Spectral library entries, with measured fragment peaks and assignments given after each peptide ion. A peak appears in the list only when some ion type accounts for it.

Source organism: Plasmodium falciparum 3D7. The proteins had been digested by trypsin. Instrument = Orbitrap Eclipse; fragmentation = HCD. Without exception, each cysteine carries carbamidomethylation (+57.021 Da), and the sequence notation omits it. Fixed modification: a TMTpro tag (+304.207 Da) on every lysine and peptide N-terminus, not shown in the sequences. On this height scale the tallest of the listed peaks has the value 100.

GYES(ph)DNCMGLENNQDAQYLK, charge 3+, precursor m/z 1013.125
451.320,100(y1)  564.404,74(y2)
727.468,48(y3)  952.435,25(b6-H3PO4)
525.299,24(b2)  838.392,22(b5-H3PO4)
1112.464,18(b7-H3PO4)  654.342,18(b3)
1300.526,18(b9-H3PO4)  855.526,18(y4)
362.236,17(b1)  305.214,17(intact tag)
926.563,17(y5)  1041.591,14(y6)
1243.505,11(b8-H3PO4)  497.304,11(a2)
358.135,10(internal-ENN)  226.082,10(internal-EN-H2O)
244.092,10(internal-EN)  838.500,8(y4-NH3)
143.118,8(internal-GL-CO)  723.364,8(b4-H3PO4)
229.093,8(internal-NN)  1050.411,8(b6)
340.125,7(internal-ENN-H2O)  1413.610,7(b10-H3PO4)
136.075,7(imm(Y))  315.129,7(internal-QDA)
171.112,6(internal-GL)  243.108,6(internal-NQ)
357.151,6(internal-NNQ)  349.099,5(internal-CMG)
1543.652,5(b11-H3PO4 iso1)  626.349,5(a3)
936.366,5(b5)  200.103,4(internal-AQ)
1024.565,3(y6-NH3)  1211.440,3(b7 iso1)
1542.647,3(b11-H3PO4)  1210.443,3(b7)
187.071,3(internal-DA)  472.177,3(internal-NNQD)
243.134,3(internal-LE)  1152.631,3(y7-NH3)
Est. probability: 99%

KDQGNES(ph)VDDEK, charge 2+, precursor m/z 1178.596
852.544,100(b2)  580.363,73(y2)
305.214,73(intact tag)  451.320,67(y1)
737.517,58(b1)  695.390,48(y3)
1129.608,40(precursor-H3PO4(2+))  980.603,25(b3)
1151.667,24(b5)  810.417,20(y4)
1280.709,18(b6)  909.485,17(y5)
978.506,17(y6-H3PO4)  1278.610,14(y9-H3PO4)
1349.731,14(b7-H3PO4)  562.354,13(y2-H2O)
709.521,13(a1)  1107.548,12(y7-H3PO4)
1252.717,12(a6)  1563.823,11(b9-H3PO4)
1678.851,9(b10-H3PO4)  1521.703,9(y11-H3PO4)
1037.625,9(b4)  1807.889,6(b11-H3PO4)
1448.800,5(b8-H3PO4)  952.614,4(a3)
792.406,4(y4-H2O)  675.369,3(b7-H3PO4(2+))
Est. probability: 99%

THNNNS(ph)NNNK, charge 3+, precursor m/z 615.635
451.321,100(y1)  305.215,88(intact tag)
406.263,86(b1)  329.186,83(b3(2+))
543.322,77(b2)  565.364,67(y2)
386.208,49(b4(2+))  110.071,46(imm(H))
272.164,43(b2(2+))  443.229,37(b5(2+))
679.407,32(y3)  657.365,30(b3)
434.716,29(b5-NH3(2+))  515.327,27(a2)
477.741,26(b6-H3PO4(2+))  771.408,21(b4)
862.472,19(y5-H3PO4)  793.450,18(y4)
252.109,16(internal-HN)  662.380,15(y3-NH3)
885.452,15(b5)  378.268,14(a1)
525.312,13(b2-H2O)  548.337,12(y2-NH3)
377.695,12(b4-NH3(2+))  229.093,11(internal-NN)
534.760,10(b7-H3PO4(2+))  776.423,10(y4-NH3)
629.370,10(a3)  976.515,10(y6-H3PO4)
954.473,9(b6-H3PO4)  591.785,7(b8-H3PO4(2+))
547.352,6(y2-H2O)  320.180,6(b3-H2O(2+))
366.153,6(internal-HNN)
Est. probability: 99%

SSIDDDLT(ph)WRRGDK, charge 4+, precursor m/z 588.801
564.558,100(precursor-H3PO4(4+) iso1)  479.279,82(b2)
937.444,73(b6)  564.809,64(precursor-H3PO4(4+) iso2)
564.307,59(precursor-H3PO4(4+))  305.214,48(intact tag)
451.320,46(y1)  707.390,38(b4)
822.417,32(b5)  392.246,26(b1)
374.555,22(y6(3+))  461.268,20(b2-H2O)
592.363,18(b3)  659.389,17(y8-H3PO4(2+))
602.847,13(y7-H3PO4(2+))  717.404,12(y9-H3PO4(2+) iso1)
552.816,12(y6-NH3(2+))  716.903,11(y9-H3PO4(2+))
564.368,10(a3)  451.284,10(a2)
1133.563,9(b8-H3PO4)  623.370,8(y3)
159.091,7(imm(W))  459.775,7(y5-NH3(2+))
390.238,7(y4(2+))  561.329,5(y6(2+))
Est. probability: 99%